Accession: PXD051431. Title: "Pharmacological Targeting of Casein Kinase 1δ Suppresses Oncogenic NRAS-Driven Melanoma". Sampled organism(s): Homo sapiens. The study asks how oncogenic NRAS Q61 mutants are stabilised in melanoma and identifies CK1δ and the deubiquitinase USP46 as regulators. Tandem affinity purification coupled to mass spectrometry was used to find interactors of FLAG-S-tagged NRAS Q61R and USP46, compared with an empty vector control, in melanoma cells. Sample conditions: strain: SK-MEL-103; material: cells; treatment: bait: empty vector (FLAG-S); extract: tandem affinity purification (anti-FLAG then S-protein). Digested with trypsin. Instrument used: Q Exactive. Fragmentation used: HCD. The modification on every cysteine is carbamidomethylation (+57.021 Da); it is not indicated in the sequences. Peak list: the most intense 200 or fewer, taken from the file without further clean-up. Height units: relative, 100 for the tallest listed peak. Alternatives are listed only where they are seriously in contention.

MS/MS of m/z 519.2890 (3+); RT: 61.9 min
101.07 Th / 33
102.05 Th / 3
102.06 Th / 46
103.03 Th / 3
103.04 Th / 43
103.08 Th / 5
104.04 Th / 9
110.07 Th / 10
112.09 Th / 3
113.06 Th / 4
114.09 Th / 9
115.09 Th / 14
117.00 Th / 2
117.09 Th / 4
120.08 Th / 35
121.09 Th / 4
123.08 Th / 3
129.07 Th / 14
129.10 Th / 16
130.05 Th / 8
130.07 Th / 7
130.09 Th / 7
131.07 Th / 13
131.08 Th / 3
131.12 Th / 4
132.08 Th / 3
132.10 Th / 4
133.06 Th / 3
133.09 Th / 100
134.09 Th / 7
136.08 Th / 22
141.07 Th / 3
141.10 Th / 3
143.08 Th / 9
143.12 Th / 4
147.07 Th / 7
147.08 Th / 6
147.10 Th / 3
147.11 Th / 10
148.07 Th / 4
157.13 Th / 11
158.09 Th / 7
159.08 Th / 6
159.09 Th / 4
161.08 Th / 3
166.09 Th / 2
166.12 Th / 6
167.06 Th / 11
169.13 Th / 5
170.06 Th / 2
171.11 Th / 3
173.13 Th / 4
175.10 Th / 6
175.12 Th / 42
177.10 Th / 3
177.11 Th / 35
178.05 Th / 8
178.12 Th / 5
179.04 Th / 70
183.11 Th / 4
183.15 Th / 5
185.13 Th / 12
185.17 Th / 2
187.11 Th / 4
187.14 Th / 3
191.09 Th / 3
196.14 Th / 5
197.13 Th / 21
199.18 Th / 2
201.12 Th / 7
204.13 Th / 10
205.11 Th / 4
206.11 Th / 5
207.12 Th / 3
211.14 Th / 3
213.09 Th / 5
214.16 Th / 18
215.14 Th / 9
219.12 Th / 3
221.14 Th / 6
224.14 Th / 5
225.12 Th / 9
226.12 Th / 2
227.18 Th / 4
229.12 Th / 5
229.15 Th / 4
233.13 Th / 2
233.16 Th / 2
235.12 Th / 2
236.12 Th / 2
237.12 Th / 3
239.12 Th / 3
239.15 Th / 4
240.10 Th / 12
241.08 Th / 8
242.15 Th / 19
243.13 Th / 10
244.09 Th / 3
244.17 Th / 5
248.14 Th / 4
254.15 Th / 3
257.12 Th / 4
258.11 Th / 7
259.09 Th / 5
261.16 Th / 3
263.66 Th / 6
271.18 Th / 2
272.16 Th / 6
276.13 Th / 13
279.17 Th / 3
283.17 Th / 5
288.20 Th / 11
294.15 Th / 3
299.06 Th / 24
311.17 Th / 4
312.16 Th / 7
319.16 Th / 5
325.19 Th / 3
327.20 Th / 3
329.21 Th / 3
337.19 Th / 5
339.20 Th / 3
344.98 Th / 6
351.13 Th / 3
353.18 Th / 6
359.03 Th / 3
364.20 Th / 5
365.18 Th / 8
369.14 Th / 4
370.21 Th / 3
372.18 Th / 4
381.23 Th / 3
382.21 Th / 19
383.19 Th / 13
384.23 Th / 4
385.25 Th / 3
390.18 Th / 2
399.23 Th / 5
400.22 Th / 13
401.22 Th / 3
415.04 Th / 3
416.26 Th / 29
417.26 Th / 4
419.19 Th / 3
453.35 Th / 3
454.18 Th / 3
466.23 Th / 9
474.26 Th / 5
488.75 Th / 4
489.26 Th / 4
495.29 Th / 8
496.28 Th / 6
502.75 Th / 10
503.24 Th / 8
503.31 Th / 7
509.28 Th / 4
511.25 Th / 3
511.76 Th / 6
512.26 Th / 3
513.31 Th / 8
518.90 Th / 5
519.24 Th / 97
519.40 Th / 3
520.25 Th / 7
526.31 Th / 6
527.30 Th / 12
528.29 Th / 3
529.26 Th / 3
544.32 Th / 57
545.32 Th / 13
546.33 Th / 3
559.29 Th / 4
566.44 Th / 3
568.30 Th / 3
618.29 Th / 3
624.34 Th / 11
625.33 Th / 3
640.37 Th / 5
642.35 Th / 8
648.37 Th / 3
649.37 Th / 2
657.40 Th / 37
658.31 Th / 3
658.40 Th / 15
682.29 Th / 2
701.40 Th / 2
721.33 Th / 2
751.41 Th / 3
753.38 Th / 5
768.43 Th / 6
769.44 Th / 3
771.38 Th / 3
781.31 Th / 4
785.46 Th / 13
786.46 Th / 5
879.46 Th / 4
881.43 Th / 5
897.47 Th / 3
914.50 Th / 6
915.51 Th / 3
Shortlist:
* QISALEEQLQQIR: confident, 99%
Mods: none | Molecular formula: C66H114N20O23 | Matched intensity: 32% | Bond coverage: 10 of 12 | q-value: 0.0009 | Neutral mass: 1554.845 Da | Specificity: one end was not made by the enzyme
Matched peaks:
y1 175.12
y2 288.20
y3 416.26
y4 544.32
y5 657.40
y5(2+) 329.21
y6 785.46
y7 914.50
b2 242.15
b4 400.22
b5 513.31
b6 642.35
b7 771.38
y1-NH3 158.09
y2-NH3 271.18
y3-NH3 399.23
y4-H2O 526.31
y4-NH3 527.30
y5-NH3 640.37
y7-NH3 897.47
b2-H2O 224.14
b2-NH3 225.12
b3-H2O 311.17
b3-NH3 312.16
b4-H2O 382.21
b4-NH3 383.19
b5-H2O 495.29
b5-NH3 496.28
b6-H2O 624.34
b6-NH3 625.33
b7-H2O 753.38
b8-H2O 881.43
a1 101.07
a2 214.16
internal ISA-H2O 254.15
internal ISA 272.16
internal QLQ 370.21
internal LEE 372.18
immonium E 102.06
immonium R-NH3 112.09
y3 13C 417.26
y4 13C 545.32
y4 13C2 546.33
y5 13C 658.40
y6 13C 786.46
y7 13C 915.51